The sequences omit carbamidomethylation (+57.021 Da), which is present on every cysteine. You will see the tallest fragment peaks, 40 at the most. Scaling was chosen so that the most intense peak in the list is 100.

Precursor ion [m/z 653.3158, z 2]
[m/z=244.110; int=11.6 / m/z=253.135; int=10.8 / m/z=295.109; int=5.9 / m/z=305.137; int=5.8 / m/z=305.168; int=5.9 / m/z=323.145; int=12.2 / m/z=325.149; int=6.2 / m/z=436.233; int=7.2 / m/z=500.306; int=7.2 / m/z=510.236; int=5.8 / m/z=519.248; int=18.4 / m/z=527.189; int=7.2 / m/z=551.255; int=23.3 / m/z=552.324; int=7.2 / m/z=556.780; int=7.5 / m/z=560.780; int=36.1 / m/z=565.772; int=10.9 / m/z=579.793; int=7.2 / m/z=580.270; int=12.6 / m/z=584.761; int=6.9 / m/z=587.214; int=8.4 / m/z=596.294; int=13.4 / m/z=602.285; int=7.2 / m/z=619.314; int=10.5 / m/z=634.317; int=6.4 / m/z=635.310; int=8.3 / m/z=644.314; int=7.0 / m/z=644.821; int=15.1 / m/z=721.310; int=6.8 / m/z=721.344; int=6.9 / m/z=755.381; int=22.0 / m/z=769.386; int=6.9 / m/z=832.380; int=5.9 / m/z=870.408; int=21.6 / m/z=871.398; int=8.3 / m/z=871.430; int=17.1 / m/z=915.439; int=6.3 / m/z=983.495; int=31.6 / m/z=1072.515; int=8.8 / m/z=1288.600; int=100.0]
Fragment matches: 519.248 is y5, 755.381 is y7, 870.408 is y8, 983.495 is y9, 560.780 is y10 2+, 596.294 is y11 2+, 323.145 is b3, 436.233 is b4, 551.255 is b5, 915.439 is b9, 305.137 is b3-H2O, 769.386 is b7-H2O, 644.314 is prec-H2O 2+
Possible identities:
- NAHLDHVGAESR (99%)
PTMs: none
Chemical formula: C53H84N20O19
Calculated monoisotopic mass: 1304.6222 Da
Mass error: -3.9 ppm
Bond coverage: 7 of 11
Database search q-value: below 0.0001
Protein's organism: Caulobacter vibrioides
Order not shown by the fragments: H6-V7, G8-A9, E10-R12

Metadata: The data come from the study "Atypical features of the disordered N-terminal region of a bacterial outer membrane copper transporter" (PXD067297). Derived from Caulobacter vibrioides NA1000. Experimental condition: strain: NA1000; medium: PYE. Proteolysis: trypsin. Analysis was carried out on timsTOF Pro.